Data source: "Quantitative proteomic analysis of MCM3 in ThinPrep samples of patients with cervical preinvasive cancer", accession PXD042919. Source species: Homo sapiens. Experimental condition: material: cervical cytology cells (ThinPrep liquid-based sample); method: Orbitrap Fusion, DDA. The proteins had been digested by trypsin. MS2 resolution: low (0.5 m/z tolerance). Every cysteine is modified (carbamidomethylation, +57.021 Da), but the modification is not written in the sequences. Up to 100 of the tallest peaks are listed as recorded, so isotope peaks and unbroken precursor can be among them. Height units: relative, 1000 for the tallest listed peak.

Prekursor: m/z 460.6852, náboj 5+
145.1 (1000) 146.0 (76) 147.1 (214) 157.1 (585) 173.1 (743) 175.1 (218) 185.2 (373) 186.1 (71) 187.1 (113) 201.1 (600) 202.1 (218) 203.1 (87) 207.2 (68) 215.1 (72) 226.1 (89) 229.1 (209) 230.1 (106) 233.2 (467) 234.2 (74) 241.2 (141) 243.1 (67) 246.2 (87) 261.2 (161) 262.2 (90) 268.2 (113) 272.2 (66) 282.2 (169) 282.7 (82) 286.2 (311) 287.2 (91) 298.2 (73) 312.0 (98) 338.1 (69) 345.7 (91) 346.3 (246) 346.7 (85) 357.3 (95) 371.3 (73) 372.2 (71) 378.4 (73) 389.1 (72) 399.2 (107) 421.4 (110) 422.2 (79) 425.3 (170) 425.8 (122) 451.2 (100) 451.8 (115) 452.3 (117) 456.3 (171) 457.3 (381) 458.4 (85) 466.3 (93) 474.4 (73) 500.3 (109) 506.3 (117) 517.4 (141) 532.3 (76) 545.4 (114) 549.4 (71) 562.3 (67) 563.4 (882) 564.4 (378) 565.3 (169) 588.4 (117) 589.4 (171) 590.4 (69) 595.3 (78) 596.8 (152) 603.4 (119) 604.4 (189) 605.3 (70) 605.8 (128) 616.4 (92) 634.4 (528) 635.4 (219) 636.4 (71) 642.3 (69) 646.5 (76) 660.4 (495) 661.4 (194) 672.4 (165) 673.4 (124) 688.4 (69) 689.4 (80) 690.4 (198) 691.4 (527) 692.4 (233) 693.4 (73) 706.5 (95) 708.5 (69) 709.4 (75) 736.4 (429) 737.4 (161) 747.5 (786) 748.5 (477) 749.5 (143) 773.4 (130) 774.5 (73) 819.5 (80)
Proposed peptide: WTLVIKTITLVLAVSSGLSLGK [very high]
PTMs: none
Calculated mass: 2298.3927 Da
Matched intensity: 13%
Species: Homo sapiens
Observed mass: 2298.390 Da
Peak labels: 147.1 -> y1, 517.4 -> y5, 563.4 -> y17 3+, 500.3 -> b4, 371.3 -> b6 2+, 691.4 -> b12 2+, 457.3 -> precursor-H2O 5+